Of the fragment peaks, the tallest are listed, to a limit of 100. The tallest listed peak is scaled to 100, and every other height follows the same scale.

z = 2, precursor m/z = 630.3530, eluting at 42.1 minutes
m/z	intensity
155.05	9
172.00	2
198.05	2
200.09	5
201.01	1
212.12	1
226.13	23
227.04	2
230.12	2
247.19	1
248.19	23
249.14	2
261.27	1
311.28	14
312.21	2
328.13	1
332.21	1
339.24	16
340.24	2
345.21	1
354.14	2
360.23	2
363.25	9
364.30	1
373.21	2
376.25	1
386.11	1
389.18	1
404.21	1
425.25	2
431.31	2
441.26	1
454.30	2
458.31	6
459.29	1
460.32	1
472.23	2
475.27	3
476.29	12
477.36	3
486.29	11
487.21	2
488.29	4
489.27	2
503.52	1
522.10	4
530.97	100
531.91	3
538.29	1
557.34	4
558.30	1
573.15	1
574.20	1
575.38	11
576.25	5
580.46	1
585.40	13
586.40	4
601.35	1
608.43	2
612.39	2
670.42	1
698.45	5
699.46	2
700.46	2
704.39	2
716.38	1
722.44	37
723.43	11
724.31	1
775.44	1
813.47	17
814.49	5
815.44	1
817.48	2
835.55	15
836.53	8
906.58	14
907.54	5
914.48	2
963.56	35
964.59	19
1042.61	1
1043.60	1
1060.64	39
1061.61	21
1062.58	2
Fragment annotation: 248.19 y2, 363.25 y3, 476.29 y4, 575.38 y5, 722.44 y6, 835.55 y7, 906.58 y8, 963.56 y9, 1060.64 y10, 530.97 y10²⁺, 200.09 b2, 230.12 y2-H2O, 458.31 y4-H2O, 557.34 y5-H2O, 704.39 y6-H2O, 817.48 y7-H2O, 172.00 a2, 364.30 y3 M+1, 477.36 y4 M+1, 576.25 y5 M+1, 723.43 y6 M+1, 836.53 y7 M+1, 907.54 y8 M+1, 964.59 y9 M+1, 1061.61 y10 M+1
Peptide matches:
#1 (carb)-GVPGAIFVIDTK	90%
Formula: C58H94N14O17
Calculated monoisotopic mass: 1258.6921 Da
Intensity explained: 66%
Cleavages seen: 9 of 11
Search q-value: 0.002
Precursor neutral mass: 1258.691 Da
Order not shown by the fragments: G1-V2, T11-K12

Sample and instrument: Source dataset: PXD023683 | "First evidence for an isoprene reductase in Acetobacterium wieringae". Experimental condition: organism: enrichment culture (Acetobacterium wieringae and Comamonas sp.); material: cells; medium: H2/bicarbonate minimal medium; treatment: no isoprene; time: 10 days. Proteolysis: trypsin. The fragmentation method was HCD, and the measurements were made on Orbitrap Fusion Lumos. Fragment masses are of low resolution, good to about 0.5 m/z.